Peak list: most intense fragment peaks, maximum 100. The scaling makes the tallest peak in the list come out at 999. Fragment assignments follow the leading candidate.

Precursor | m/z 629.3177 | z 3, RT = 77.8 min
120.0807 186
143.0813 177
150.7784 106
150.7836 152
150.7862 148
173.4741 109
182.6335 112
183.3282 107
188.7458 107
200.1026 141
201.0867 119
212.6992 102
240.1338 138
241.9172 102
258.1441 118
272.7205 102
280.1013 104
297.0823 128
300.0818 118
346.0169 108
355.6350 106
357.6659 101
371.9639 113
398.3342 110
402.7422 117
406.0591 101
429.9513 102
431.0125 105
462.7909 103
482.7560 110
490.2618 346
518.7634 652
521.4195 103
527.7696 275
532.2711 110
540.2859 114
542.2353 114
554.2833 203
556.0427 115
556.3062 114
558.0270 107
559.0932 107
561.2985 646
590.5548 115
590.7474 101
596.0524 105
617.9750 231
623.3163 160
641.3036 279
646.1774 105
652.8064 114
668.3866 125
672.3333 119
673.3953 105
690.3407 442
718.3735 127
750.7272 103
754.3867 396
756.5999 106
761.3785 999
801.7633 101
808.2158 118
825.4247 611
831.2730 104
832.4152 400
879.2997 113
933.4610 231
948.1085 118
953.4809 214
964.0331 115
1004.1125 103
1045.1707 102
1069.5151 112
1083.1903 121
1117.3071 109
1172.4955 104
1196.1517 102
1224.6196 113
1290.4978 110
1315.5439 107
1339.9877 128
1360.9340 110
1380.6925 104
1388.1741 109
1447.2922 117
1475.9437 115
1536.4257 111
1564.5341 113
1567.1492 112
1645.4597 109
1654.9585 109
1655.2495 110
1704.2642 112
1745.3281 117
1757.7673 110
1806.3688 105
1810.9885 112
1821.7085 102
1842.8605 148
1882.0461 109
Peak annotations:
ion	m/z
y4	490.26
y5	561.30
y6	690.34
y7	761.38
y8	832.42
y9	933.46
b2	143.08
b5	542.24
b6	641.30
b7	754.39
b8	825.42
b9	953.48
b10(2+)	527.77
y2-NH3	258.14
y6-H2O	672.33
b10-H2O(2+)	518.76
b11-H2O(2+)	554.28
internal AQ	200.10
internal AE	201.09
F immonium	120.08
Plausible peptides: {"AAFDHVLAQTAAEASQQK": "near certain"}
Error: -0.9 ppm
Share of listed intensity explained: 42%
Bond coverage: 11 of 17
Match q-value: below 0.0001
Source protein: Phosphodiesterase (CHLRE_13g590600v5, A0A2K3D112)
Precursor neutral mass: 1884.931 Da
Order taken from the database: F3-H5, S15-K18

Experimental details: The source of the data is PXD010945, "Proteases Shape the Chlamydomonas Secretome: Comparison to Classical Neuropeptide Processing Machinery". Material from Chlamydomonas reinhardtii was analysed. Proteins were cut into peptides with trypsin. Instrument: Orbitrap Fusion.